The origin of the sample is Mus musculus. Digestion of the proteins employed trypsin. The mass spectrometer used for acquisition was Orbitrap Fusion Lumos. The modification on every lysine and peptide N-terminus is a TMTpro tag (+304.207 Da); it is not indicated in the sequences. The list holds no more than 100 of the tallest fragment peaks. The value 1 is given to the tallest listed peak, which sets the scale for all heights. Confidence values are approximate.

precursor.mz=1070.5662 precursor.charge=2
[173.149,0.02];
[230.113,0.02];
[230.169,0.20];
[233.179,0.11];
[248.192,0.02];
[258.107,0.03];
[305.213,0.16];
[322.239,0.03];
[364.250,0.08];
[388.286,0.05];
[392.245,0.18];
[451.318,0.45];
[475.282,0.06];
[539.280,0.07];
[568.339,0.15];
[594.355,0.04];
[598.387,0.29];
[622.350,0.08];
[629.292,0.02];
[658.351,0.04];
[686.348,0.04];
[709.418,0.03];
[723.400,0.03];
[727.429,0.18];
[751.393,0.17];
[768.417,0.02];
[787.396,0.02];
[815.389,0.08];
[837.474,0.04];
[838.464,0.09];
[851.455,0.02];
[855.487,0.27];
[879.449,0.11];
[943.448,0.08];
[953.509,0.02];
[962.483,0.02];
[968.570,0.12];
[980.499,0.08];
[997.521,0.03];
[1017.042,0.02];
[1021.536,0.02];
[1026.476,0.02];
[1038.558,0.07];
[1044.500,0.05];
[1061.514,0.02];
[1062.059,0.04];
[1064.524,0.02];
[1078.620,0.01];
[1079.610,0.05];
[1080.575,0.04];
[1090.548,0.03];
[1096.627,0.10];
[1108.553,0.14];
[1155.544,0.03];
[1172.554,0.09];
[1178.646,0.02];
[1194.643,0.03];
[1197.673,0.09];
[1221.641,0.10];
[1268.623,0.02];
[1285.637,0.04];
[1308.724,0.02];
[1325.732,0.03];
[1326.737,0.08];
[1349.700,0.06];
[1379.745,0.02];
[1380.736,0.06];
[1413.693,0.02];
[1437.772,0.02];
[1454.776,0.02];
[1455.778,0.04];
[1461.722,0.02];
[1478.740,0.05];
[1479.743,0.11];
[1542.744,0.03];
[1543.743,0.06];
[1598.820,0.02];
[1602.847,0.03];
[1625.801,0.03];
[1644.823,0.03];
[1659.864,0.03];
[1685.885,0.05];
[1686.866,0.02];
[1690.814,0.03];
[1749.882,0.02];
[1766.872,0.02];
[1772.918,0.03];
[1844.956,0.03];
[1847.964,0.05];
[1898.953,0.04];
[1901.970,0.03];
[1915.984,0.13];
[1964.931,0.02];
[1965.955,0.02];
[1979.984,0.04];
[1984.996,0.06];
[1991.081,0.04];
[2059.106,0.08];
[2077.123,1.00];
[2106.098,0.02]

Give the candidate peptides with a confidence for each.
SM[Oxidation]FEQTQIQEFK (high, 99%)

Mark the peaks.
305.213 → intact tag
364.250 → a1
392.245 → b1
451.318 → y1
475.282 → b2-CH4SO
539.280 → b2
598.387 → y2
622.350 → b3-CH4SO
658.351 → a3
686.348 → b3
709.418 → y3-H2O
727.429 → y3
751.393 → b4-CH4SO
787.396 → a4
815.389 → b4
837.474 → y4-H2O
838.464 → y4-NH3
855.487 → y4
879.449 → b5-CH4SO
943.448 → b5
968.570 → y5
980.499 → b6-CH4SO
1026.476 → b6-H2O
1038.558 → p-CH4SO^2
1044.500 → b6
1078.620 → y6-H2O
1079.610 → y6-NH3
1096.627 → y6
1108.553 → b7-CH4SO
1172.554 → b7
1197.673 → y7
1221.641 → b8-CH4SO
1285.637 → b8
1325.732 → y8
1349.700 → b9-CH4SO
1413.693 → b9
1454.776 → y9
1478.740 → b10-CH4SO
1542.744 → b10
1625.801 → b11-CH4SO

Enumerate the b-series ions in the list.
b1, b2, b3, b4, b5, b6, b7, b8, b9 and b10.

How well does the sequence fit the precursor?
Using the theoretical m/z of 1070.5656, one obtains an error of +0.5 ppm.

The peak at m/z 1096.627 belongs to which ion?
The ion y6 gives the peak at m/z 1096.627; it corresponds to the last 6 residues (QIQEFK), charge 1+.

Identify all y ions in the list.
y1, y2, y3, y4, y5, y6, y7, y8 and y9.